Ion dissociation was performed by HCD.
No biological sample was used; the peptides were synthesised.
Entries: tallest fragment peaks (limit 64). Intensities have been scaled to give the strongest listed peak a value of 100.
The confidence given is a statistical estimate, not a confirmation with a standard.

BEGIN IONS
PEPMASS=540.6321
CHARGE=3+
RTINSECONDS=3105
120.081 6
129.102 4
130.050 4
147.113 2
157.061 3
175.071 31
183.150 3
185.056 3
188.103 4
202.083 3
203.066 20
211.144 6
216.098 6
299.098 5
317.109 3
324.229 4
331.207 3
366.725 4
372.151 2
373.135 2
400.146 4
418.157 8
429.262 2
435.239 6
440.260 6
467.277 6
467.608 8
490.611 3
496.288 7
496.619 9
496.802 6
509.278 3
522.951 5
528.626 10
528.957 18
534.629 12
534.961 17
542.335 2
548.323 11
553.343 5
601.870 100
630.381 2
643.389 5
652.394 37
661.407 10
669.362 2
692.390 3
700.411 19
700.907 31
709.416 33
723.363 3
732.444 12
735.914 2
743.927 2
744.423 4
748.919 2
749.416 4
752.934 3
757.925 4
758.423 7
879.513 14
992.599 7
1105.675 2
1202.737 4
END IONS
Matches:
  DSNTPLLFAIIC(cam)KK [firm]
PTMs: carbamidomethylation on C12
Formula: C73H122N18O21S
Calculated mass: 1618.8753 Da
Mass error: -0.5 ppm
Backbone bonds with an ion: 12 of 13
Order not shown by the fragments: C12-K13
Ion assignments: 147.113: y1, 435.239: y3, 548.323: y4, 661.407: y5, 331.207: y5 2+, 732.444: y6, 366.725: y6 2+, 879.513: y7, 440.260: y7 2+, 992.599: y8, 496.802: y8 2+, 1105.675: y9, 553.343: y9 2+, 1202.737: y10, 601.870: y10 2+, 652.394: y11 2+, 709.416: y12 2+, 752.934: y13 2+, 203.066: b2, 317.109: b3, 418.157: b4, 129.102: y1-H2O, 643.389: y11-H2O 2+, 700.411: y12-H2O 2+, 700.907: y12-NH3 2+, 743.927: y13-H2O 2+, 744.423: y13-NH3 2+, 185.056: b2-H2O, 299.098: b3-H2O, 400.146: b4-H2O, 723.363: b7-H2O, 175.071: a2, 534.629: parent-H2O 3+, 534.961: parent-NH3 3+, 183.150: int. PL-CO, 188.103: int. NT-CO, 202.083: int. SN, 211.144: int. PL, 216.098: int. NT, 324.229: int. PLL, 542.335: int. PLLFA, 120.081: immonium F